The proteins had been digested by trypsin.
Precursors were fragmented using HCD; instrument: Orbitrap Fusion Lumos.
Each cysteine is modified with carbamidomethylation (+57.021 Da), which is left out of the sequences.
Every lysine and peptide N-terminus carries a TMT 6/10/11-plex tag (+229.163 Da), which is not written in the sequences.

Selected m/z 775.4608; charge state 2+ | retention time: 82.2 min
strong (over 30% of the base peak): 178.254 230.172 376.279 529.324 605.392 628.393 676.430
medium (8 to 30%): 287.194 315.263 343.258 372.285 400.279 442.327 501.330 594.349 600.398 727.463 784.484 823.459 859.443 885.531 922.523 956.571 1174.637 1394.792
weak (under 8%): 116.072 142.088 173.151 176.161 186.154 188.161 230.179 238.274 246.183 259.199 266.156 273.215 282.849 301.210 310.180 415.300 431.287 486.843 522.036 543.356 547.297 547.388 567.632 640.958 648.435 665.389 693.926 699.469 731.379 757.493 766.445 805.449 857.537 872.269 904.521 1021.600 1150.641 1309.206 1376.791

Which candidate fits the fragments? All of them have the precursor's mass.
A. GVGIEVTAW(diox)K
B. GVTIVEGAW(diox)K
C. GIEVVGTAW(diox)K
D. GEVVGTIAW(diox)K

GIEVVGTAW(diox)K, candidate C. Ion types: b and y; matched: 8 for A, 9 for B, 16 for C and 7 for D.

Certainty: 90%
Peak identities:
whole tag 230.17
a1 259.20
b1 287.19
a2 372.29
y1 376.28
b2 400.28
a3 501.33
b3 529.32
y2 594.35
a4 600.40
b4 628.39
y3 665.39
a5 699.47
b5 727.46
b6 784.48
y5-H2O 805.45
y5 823.46
a7 857.54
b7 885.53
y6-H2O 904.52
y6 922.52
b8 956.57
y7 1021.60
y8 1150.64
b9 1174.64